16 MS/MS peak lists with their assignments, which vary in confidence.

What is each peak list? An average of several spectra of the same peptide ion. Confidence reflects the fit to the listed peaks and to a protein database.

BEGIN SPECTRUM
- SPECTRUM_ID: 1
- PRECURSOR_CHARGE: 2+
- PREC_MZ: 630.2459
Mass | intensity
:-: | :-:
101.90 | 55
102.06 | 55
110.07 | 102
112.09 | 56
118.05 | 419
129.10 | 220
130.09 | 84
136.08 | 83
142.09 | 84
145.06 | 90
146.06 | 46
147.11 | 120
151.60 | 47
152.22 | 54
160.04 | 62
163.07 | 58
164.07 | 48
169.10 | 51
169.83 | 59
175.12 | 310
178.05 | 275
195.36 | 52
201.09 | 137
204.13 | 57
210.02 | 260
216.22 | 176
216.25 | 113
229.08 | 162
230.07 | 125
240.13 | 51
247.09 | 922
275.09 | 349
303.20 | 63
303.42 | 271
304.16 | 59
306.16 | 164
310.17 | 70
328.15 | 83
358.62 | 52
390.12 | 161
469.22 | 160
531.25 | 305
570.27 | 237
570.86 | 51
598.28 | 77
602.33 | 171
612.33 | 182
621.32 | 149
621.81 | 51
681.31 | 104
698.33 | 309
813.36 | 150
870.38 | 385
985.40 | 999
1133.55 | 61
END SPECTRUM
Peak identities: {"985.40": "y8", "247.09": "a2", "118.05": "a1", "870.38": "y7", "275.09": "b2", "175.12": "y1", "698.33": "y5", "570.27": "y4", "306.16": "y2", "390.12": "b3", "469.22": "y3", "813.36": "y6", "681.31": "y5-NH3", "136.08": "imm(Y)", "112.09": "imm(R-NH3)", "102.06": "imm(E)"}
Best hit: [Carboxymethyl]-SEDGDQTYMR
Est. probability: 99%
Intensity explained: 53% | Bond coverage: 8 of 9

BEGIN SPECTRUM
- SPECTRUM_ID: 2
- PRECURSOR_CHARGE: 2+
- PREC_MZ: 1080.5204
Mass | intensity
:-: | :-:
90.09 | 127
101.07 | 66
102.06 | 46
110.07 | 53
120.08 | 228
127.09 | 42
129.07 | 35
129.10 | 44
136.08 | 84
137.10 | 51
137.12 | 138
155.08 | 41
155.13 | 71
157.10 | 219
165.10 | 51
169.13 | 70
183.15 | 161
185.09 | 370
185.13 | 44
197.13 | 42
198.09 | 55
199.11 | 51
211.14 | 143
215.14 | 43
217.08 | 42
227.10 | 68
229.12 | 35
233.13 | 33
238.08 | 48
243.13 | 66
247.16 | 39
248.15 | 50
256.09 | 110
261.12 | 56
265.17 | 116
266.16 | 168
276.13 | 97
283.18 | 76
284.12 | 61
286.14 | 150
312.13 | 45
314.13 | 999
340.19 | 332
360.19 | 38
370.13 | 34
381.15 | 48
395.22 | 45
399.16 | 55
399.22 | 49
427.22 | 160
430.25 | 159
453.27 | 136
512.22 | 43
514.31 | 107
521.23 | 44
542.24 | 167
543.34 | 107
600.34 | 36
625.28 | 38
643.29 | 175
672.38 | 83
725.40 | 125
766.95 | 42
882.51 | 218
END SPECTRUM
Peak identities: {"120.08": "imm(F)", "137.12": "y1-H2O", "725.40": "y6", "514.31": "y4", "136.08": "imm(Y)", "155.13": "y1", "102.06": "imm(E)"}
Best hit: AEGGTGDAISGFEGSVPNPYVK[Label:13C(6)15N(2)]
Est. probability: 60%

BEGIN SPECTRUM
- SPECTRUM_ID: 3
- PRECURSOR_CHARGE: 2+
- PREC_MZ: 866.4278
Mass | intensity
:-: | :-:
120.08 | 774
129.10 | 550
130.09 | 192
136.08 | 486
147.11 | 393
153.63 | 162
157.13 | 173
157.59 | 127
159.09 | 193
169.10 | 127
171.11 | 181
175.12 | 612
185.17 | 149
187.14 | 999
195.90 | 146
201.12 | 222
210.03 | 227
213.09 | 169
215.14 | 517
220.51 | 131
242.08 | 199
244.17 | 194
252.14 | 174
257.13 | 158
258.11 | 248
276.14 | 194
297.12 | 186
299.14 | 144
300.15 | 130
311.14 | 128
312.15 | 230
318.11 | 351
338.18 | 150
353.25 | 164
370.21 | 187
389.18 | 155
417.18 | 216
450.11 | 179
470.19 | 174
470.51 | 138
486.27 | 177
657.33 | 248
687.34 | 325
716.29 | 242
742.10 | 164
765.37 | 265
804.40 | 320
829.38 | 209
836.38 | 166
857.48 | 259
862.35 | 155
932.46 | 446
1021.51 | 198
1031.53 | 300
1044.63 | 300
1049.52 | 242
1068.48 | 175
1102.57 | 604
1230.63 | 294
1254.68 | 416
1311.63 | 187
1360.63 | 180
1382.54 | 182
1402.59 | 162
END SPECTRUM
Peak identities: {"120.08": "imm(F)", "175.12": "y1", "1102.57": "y10", "932.46": "y8", "804.40": "y7", "1031.53": "y9", "1230.63": "y11", "258.11": "int. GEA", "657.33": "y6", "312.15": "int. PAE[Methyl]", "171.11": "b2", "486.27": "y4", "300.15": "b3"}
Best hit: LGEAMQAVQFGNPAE[Methyl]R
Est. probability: 99%
Intensity explained: 28% | Bond coverage: 10 of 15

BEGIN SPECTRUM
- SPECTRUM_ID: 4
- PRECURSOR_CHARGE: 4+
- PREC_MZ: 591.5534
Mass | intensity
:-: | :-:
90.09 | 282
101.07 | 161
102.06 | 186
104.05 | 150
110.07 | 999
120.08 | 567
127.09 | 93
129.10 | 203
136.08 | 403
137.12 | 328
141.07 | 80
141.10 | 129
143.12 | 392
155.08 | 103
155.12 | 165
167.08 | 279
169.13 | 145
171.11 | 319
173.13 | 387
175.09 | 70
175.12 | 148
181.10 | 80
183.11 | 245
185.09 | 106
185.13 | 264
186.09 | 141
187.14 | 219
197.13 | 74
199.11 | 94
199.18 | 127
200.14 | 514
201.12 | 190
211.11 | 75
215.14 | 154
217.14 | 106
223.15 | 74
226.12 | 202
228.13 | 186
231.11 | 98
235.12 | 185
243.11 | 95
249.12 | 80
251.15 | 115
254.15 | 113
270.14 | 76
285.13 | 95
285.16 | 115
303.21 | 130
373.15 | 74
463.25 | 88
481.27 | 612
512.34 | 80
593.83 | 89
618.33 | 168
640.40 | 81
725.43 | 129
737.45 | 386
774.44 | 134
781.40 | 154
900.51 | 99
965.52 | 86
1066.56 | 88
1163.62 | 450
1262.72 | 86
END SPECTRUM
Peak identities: {"110.07": "imm(H)", "481.27": "y4", "120.08": "imm(F)", "1163.62": "y10", "136.08": "imm(Y)", "143.12": "a2", "171.11": "b2", "185.13": "y1", "102.06": "imm(E)", "618.33": "y5", "101.07": "imm(Q)", "781.40": "y6", "285.16": "b3", "1066.56": "y9", "965.52": "y8", "270.14": "int. PTA"}
Best hit: VANLEFNQFHPTALYHPQAR[Label:13C(6)15N(4)]
Est. probability: 90%
Intensity explained: 41% | Bond coverage: 9 of 19

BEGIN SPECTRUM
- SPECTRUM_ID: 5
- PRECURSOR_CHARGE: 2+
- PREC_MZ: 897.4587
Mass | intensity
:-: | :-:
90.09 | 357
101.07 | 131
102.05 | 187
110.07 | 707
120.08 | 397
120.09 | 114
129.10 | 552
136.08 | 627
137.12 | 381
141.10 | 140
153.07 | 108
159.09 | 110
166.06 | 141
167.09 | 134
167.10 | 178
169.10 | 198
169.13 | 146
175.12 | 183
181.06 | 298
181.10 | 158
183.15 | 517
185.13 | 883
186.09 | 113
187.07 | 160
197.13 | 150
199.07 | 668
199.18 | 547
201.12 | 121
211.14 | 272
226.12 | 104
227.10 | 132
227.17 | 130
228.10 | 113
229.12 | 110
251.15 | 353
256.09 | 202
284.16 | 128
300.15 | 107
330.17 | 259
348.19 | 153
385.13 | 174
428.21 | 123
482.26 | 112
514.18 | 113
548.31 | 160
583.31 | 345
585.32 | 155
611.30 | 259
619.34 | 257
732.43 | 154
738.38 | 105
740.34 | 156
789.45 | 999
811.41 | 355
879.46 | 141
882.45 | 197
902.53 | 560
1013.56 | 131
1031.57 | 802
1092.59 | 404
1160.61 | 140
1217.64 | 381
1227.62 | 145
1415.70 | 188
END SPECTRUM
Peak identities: {"136.08": "imm(Y)", "199.18": "a2", "102.05": "imm(E)", "227.17": "b2"}
Best hit: LIDM[Carbamidomethyl]GEEIGLATVYR[Carbamidomethyl]
Est. probability: 45%

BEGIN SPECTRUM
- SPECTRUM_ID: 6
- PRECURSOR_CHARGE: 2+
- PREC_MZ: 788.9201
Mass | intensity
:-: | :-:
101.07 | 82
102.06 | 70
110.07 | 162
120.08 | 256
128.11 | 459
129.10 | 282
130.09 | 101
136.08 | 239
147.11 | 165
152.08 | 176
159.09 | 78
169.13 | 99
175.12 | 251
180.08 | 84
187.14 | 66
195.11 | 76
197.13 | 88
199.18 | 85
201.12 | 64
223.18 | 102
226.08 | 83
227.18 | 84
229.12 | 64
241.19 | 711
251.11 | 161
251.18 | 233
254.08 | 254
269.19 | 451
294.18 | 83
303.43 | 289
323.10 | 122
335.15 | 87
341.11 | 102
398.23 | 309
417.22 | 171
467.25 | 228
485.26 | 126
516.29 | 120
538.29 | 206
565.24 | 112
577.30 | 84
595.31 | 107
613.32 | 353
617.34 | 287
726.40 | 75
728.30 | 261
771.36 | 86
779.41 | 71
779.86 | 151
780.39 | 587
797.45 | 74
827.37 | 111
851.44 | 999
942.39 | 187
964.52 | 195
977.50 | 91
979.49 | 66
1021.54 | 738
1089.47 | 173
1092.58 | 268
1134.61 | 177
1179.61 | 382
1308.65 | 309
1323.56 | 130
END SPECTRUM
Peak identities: {"851.44": "y7", "1021.54": "y9", "241.19": "a2", "780.39": "y6", "128.11": "a1", "269.19": "b2", "1179.61": "y11", "613.32": "b6", "1308.65": "y12", "398.23": "b3", "617.34": "y5", "1092.58": "y10", "175.12": "y1", "136.08": "imm(Y)", "251.18": "b2-H2O", "467.25": "b4-H2O", "538.29": "b5-H2O", "964.52": "y8", "417.22": "y3", "485.26": "b4", "516.29": "y4", "595.31": "b6-H2O", "101.07": "imm(Q)", "726.40": "b7", "797.45": "b8", "102.06": "imm(E)", "201.12": "int. TV"}
Best hit: [Acetyl]-LLESAGIAYTVNQR
Est. probability: 99%
Intensity explained: 63% | Bond coverage: 11 of 13

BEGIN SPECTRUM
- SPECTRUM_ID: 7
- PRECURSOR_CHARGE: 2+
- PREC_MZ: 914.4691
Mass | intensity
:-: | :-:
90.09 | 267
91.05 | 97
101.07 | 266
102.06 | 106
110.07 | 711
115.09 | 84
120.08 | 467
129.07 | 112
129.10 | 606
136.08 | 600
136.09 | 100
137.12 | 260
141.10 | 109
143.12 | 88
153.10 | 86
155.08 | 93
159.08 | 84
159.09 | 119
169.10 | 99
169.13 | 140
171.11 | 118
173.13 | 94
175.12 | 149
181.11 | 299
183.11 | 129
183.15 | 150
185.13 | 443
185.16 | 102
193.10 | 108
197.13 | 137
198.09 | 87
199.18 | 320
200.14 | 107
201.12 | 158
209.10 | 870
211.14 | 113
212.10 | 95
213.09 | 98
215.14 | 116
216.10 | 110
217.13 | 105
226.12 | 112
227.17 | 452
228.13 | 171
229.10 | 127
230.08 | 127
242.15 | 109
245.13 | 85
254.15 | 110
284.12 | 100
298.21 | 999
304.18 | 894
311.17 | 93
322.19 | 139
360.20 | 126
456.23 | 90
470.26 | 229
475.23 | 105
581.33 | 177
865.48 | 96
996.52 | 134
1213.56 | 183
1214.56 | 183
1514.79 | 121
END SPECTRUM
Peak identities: {"304.18": "b3-H2O", "209.10": "b2", "110.07": "imm(H)", "120.08": "imm(F)", "181.11": "a2", "322.19": "b3", "159.08": "y1-NH3"}
Best hit: HALPMIN[Deamidated]ILTFDGDIR[Deamidated]
Est. probability: 60%

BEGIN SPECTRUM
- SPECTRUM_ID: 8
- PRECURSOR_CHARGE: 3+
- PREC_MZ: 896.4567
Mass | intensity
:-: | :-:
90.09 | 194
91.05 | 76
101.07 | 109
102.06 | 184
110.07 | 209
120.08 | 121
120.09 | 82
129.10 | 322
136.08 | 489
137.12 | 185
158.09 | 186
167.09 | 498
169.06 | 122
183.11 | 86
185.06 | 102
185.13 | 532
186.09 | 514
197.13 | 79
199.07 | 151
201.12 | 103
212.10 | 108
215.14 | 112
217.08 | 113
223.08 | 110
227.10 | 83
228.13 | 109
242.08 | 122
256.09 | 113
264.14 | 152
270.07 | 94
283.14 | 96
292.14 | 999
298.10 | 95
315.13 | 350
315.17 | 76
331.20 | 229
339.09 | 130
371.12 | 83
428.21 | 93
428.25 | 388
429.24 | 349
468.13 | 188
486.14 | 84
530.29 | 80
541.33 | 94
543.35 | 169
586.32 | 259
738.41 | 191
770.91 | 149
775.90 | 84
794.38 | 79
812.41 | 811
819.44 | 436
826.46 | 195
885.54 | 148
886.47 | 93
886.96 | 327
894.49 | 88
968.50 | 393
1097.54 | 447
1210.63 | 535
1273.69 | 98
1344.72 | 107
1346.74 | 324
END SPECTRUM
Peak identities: {"136.08": "imm(Y)", "429.24": "y4", "129.10": "y1-H2O", "158.09": "y3-NH3^2+", "101.07": "imm(Q)", "201.12": "y2-NH3", "530.29": "y5", "794.38": "b14-NH3^2+", "315.17": "y3-NH3"}
Best hit: SKVK[Label:13C(6)15N(2)]DQNYYSVAVNAGYYVTPNAK
Est. probability: 60%

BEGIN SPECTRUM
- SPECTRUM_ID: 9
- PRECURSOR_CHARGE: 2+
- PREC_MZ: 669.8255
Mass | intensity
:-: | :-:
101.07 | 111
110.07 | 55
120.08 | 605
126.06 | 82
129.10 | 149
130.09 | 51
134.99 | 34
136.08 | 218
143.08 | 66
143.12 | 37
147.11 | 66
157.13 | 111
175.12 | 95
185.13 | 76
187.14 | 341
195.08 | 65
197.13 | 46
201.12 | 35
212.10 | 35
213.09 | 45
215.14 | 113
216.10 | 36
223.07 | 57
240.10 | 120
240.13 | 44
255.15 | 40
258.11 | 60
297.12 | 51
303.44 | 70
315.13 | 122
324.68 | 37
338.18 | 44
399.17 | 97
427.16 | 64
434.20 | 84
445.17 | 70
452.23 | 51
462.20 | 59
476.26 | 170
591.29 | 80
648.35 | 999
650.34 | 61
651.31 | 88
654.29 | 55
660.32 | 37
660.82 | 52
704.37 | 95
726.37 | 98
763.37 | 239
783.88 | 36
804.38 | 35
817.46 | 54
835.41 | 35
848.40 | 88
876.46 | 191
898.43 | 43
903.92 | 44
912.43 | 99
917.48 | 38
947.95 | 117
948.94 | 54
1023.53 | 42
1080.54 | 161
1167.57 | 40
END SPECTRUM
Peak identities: {"648.35": "y5", "120.08": "imm(F)", "763.37": "y6", "136.08": "imm(Y)", "876.46": "y7", "1080.54": "y9", "101.07": "imm(Q)", "175.12": "y1", "660.82": "p-H2O^2+", "452.23": "y3", "197.13": "int. PV", "213.09": "int. DP", "338.18": "y2", "1023.53": "y8", "1167.57": "y10", "324.68": "y5^2+"}
Best hit: [Carbamyl]-QSGFLDPVNYR
Est. probability: 99%
Intensity explained: 45% | Bond coverage: 9 of 10

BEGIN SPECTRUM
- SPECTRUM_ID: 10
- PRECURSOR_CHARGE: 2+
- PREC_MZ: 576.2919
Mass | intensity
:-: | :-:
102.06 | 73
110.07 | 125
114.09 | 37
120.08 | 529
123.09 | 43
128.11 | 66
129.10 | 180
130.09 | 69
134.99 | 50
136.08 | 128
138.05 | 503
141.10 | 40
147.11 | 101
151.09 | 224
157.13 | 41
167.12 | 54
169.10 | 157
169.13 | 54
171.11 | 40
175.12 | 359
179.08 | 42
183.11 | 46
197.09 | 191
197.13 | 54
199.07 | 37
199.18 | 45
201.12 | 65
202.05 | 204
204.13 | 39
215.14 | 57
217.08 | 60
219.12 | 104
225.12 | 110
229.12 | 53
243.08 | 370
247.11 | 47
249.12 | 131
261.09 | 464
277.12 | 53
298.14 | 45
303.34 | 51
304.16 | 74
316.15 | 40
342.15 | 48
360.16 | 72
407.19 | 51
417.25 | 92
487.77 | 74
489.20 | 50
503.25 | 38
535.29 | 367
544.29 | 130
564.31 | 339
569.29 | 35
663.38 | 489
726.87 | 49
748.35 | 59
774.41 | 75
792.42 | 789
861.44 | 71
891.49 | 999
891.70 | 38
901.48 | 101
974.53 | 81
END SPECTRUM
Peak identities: {"891.49": "y7", "792.42": "y6", "120.08": "imm(F)", "663.38": "y5", "261.09": "b2", "243.08": "b2-H2O", "175.12": "y1", "564.31": "y4", "197.09": "b2-CH4SO", "544.29": "p-CH4SO^2+", "219.12": "int. M[Oxidation]V-CO", "417.25": "y3", "974.53": "y8-CH4SO", "774.41": "y6-H2O", "304.16": "y2", "102.06": "imm(E)", "360.16": "b3", "201.12": "int. VE-CO", "229.12": "int. VE", "489.20": "b4", "342.15": "b3-H2O", "247.11": "int. M[Oxidation]V"}
Best hit: [Acetyl]-AM[Oxidation]VEVFLER
Est. probability: 99%
Intensity explained: 59% | Bond coverage: 7 of 8

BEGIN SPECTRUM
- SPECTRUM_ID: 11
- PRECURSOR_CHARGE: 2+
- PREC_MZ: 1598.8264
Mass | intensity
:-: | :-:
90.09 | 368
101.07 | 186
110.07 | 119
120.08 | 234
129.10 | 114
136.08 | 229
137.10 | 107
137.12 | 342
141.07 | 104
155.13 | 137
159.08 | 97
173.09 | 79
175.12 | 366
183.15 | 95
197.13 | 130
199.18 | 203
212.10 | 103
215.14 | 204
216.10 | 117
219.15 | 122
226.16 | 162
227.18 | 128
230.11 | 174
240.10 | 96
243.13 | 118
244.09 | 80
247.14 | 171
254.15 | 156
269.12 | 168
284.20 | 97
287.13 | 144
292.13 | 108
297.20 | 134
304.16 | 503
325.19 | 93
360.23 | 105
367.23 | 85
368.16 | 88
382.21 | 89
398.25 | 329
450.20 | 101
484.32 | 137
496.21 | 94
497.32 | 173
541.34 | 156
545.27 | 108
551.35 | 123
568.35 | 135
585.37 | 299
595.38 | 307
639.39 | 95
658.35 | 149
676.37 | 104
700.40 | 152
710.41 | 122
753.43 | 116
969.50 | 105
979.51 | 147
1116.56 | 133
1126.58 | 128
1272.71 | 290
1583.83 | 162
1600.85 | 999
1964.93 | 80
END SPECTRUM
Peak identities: {"137.12": "y1-H2O", "398.25": "y4", "136.08": "imm(Y)", "199.18": "a2", "101.07": "imm(Q)", "497.32": "y5", "269.12": "int. GTQ-H2O", "226.16": "y2", "658.35": "b6-H2O", "287.13": "int. GTQ", "155.13": "y1", "568.35": "y6", "297.20": "y3", "227.18": "b2", "753.43": "y8", "676.37": "b6", "450.20": "int. GTQY", "284.20": "b3", "639.39": "y7", "367.23": "b4-H2O"}
Best hit: LLGTQYISK[Label:13C(6)15N(2)]QEYDQALADAQQANAAVTAAK[Label:13C(6)15N(2)]
Est. probability: 90%
Intensity explained: 30% | Bond coverage: 11 of 29

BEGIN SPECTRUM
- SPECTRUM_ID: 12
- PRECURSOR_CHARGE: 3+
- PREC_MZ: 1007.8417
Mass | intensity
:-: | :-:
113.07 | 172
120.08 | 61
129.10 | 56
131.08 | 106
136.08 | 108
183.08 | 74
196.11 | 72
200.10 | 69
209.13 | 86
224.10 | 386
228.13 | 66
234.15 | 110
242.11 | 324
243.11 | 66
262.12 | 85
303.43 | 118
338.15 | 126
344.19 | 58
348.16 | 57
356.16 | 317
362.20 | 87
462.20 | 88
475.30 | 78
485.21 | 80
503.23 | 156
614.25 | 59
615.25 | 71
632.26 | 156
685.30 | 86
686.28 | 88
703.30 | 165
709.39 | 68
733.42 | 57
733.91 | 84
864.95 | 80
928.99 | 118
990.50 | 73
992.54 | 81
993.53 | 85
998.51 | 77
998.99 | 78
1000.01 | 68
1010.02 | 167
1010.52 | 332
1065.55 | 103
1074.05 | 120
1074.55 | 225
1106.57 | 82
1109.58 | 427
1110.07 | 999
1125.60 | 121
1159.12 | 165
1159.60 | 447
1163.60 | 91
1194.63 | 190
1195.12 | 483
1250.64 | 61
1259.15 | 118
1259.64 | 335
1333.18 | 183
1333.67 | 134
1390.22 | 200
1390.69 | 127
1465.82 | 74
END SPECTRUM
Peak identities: {"1110.07": "y19^2+ isotope", "1109.58": "y19^2+", "1010.52": "y17^2+ isotope", "1074.55": "y18^2+ isotope", "1010.02": "y17^2+", "1074.05": "y18^2+", "234.15": "y2", "136.08": "imm(Y)", "1065.55": "y18-NH3^2+", "362.20": "y3", "993.53": "y9 isotope", "733.91": "y13^2+ isotope", "992.54": "y9", "475.30": "y4", "1465.82": "y13", "183.08": "b2-NH3", "200.10": "b2", "709.39": "y6", "120.08": "imm(F)", "344.19": "y3-H2O", "733.42": "y13^2+", "129.10": "y1-H2O"}
Best hit: AQNFEVV[Oxidation]AQYQFDFGLRPSVAYLQSK
Est. probability: 90%
Intensity explained: 36% | Bond coverage: 10 of 25

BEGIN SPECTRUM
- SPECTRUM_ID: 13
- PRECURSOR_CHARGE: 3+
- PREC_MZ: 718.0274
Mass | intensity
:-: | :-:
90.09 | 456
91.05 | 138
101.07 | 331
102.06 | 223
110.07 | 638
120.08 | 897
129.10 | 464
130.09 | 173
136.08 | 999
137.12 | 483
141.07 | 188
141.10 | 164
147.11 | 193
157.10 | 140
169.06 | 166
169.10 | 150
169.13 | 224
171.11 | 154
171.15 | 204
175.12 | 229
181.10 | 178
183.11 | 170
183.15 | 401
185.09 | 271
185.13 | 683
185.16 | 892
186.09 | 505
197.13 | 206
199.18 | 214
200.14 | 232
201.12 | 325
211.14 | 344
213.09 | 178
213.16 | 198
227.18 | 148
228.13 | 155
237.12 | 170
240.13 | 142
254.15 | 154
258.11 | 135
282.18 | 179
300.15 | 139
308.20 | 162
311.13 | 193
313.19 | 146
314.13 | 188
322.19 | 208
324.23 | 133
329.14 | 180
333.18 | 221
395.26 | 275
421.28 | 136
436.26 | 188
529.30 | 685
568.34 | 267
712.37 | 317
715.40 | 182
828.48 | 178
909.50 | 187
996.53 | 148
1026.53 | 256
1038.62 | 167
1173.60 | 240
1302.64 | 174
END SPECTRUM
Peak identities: {"136.08": "imm(Y)", "120.08": "imm(F)", "185.16": "a2", "185.13": "y1", "101.07": "imm(Q)", "712.37": "y5", "1026.53": "y8", "1173.60": "y9", "102.06": "imm(E)", "213.16": "b2", "436.26": "y3", "1302.64": "y10", "300.15": "y2"}
Best hit: VIGSTTYQEFSNIFEK[Label:13C(6)15N(2)]DR[Label:13C(6)15N(4)]
Est. probability: 90%
Intensity explained: 32% | Bond coverage: 8 of 17

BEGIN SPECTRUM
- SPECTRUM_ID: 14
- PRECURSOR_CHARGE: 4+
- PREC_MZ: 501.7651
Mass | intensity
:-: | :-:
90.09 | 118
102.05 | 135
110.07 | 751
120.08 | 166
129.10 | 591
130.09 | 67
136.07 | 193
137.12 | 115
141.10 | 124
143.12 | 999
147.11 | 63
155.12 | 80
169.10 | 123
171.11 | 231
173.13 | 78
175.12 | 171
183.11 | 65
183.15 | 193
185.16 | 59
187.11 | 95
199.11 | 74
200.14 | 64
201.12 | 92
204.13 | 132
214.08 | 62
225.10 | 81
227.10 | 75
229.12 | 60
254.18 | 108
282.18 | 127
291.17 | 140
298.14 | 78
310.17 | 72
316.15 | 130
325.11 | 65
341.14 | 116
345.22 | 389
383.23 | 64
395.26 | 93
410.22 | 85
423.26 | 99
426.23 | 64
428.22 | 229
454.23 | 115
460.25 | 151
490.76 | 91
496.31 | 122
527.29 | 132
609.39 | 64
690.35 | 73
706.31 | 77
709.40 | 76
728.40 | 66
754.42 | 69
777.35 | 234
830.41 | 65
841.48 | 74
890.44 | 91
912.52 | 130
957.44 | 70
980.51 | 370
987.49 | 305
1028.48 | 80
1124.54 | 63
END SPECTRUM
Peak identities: {"110.07": "imm(H)", "129.10": "y1-H2O", "980.51": "y9", "428.22": "y4", "291.17": "y3", "102.05": "imm(E)", "527.29": "y5", "204.13": "y2", "316.15": "int. SLD", "341.14": "int. PEN", "454.23": "b9-H2O^2+", "187.11": "y2-NH3", "490.76": "y9^2+", "410.22": "y4-H2O", "298.14": "int. SLD-H2O", "690.35": "int. PENIVH", "754.42": "y7", "130.09": "y1-NH3", "147.11": "y1"}
Best hit: R[Label:13C(6)15N(4)]GIEGSSLDVPENIVHSGK
Est. probability: 90%
Intensity explained: 37% | Bond coverage: 7 of 18

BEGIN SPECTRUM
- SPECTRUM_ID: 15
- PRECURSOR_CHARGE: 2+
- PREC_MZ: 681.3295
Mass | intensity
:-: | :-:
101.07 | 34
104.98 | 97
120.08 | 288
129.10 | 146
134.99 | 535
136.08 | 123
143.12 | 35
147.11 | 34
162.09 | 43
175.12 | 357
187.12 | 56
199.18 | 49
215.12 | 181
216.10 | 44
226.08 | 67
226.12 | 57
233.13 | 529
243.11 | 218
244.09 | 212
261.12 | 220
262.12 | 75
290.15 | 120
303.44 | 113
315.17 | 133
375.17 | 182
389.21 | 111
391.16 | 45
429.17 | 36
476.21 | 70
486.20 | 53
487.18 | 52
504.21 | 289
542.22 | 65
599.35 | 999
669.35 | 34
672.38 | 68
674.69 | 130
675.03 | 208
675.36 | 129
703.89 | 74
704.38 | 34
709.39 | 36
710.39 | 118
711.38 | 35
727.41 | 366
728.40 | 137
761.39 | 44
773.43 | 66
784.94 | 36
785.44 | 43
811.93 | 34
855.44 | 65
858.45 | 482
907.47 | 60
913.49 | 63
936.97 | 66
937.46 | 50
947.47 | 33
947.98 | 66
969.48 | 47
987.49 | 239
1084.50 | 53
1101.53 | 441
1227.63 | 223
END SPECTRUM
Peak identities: {"599.35": "y5", "233.13": "a2", "858.45": "y7", "1101.53": "y9", "727.41": "y6", "175.12": "y1", "504.21": "b4", "120.08": "imm(F)", "987.49": "y8", "261.12": "b2", "243.11": "b2-H2O", "244.09": "int. NE", "728.40": "y6 isotope", "290.15": "y2", "710.39": "y6-NH3", "389.21": "y3", "262.12": "int. FN", "476.21": "a4", "226.08": "int. NE-H2O", "226.12": "int. QP", "1084.50": "y9-NH3", "486.20": "b4-H2O", "487.18": "b4-NH3", "969.48": "y8-H2O", "391.16": "int. FNE", "216.10": "int. NE-CO", "709.39": "y6-H2O", "101.07": "imm(Q)"}
Best hit: [Acetyl]-AFNEMQPIVDR
Est. probability: 99%
Intensity explained: 63% | Bond coverage: 8 of 10

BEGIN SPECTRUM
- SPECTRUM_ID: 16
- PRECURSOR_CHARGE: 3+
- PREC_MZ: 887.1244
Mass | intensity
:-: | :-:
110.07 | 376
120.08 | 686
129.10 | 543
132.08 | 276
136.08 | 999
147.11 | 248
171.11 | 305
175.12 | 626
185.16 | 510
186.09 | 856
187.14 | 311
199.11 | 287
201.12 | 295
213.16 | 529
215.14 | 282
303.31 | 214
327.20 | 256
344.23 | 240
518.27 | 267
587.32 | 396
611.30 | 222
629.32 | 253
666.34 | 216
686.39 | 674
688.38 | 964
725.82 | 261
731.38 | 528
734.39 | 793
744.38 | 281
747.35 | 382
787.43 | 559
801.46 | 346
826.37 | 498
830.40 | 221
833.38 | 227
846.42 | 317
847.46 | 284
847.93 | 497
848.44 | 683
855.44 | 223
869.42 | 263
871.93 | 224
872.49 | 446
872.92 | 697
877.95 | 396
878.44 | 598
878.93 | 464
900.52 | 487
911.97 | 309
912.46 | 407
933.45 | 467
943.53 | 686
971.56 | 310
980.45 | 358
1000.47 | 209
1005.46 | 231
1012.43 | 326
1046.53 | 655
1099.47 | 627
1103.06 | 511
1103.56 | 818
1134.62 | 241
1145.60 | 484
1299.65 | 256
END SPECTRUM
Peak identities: {"1103.56": "y21^2+ isotope", "120.08": "imm(F)", "848.44": "y15^2+ isotope", "175.12": "y1", "213.16": "b2", "1103.06": "y21^2+", "185.16": "a2", "847.93": "y15^2+", "912.46": "y17^2+ isotope", "110.07": "imm(H)", "911.97": "y17^2+", "1299.65": "y11", "327.20": "b3"}
Best hit: LVNQPDAVGAPINAGDFAEQINHIR
Est. probability: 90%
Intensity explained: 24% | Bond coverage: 7 of 24

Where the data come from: Species of origin: Escherichia coli. Fragmentation technique: HCD.